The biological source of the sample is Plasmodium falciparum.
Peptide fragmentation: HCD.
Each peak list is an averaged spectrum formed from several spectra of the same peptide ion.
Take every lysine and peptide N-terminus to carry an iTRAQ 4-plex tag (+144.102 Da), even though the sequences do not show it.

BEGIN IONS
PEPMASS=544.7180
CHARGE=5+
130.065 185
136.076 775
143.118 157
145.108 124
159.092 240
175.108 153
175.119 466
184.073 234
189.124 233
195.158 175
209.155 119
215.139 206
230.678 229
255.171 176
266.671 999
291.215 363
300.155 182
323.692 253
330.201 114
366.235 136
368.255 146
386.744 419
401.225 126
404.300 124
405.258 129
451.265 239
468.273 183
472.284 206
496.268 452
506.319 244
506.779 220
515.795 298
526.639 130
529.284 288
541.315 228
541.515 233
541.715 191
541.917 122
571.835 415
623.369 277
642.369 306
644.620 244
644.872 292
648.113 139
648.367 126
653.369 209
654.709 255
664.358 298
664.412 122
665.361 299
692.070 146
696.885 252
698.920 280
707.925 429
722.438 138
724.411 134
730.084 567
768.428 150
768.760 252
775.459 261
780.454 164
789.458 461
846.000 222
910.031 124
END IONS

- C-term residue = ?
  Arginine [R].

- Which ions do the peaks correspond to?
  136.076 is imm. Y | 145.108 is whole tag | 159.092 is imm. W | 175.119 is y1 | 209.155 is b1^2 | 266.671 is b2^2 | 323.692 is b3^2 | 330.201 is y5^2 | 386.744 is y6^2 | 401.225 is y3-17 | 451.265 is y7^2 | 472.284 is b9^3 | 506.319 is b6-17^2 | 506.779 is y8-17^2 | 526.639 is b10^3 | 529.284 is y4-17 | 541.315 is precursor-17^5 | 541.515 is precursor-17^5 iso1 | 541.715 is precursor-17^5 iso2 | 541.917 is precursor-17^5 iso3 | 571.835 is y9^2 | 642.369 is y5-17 | 653.369 is y10^2 | 664.412 is b8^2 | 692.070 is y16^3 | 696.885 is y11^2 | 698.920 is b9-18^2 | 707.925 is b9^2 | 730.084 is y17^3 | 768.428 is y18^3 | 768.760 is y18^3 iso1 | 780.454 is b10-18^2 | 789.458 is b10^2 | 846.000 is b11^2 | 910.031 is b12^2

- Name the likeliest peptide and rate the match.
  KDNILRLWSYLQELLQSRR - 0.99

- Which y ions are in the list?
  y1, y5, y6, y7, y9, y10, y11, y16, y17 and y18.

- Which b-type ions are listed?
  b1, b2, b3, b8, b9, b10, b11 and b12.

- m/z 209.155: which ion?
  mz=209.155; ion=b1^2; description=the first residue (K), charge 2+